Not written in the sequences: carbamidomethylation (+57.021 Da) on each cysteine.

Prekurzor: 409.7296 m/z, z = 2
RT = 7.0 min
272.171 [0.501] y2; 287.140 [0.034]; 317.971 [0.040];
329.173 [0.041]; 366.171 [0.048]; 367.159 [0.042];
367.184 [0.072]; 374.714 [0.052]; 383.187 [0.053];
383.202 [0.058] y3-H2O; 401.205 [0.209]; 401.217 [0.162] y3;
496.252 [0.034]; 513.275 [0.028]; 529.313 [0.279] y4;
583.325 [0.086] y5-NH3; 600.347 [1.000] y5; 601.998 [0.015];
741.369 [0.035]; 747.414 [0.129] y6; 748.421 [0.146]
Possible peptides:
- AFAKEPR (confidence 99%)
Modifications: none
Elemental formula: C37H59N11O10
Theoretical neutral mass: 817.4446 Da
Mass error: +0.0 ppm
Stretches of unproven order: P6-R7

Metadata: Source organism: Flavobacterium johnsoniae. Experimental condition: medium: CYE medium. Enzymatic digestion was performed using trypsin. Which instrument? timsTOF Pro.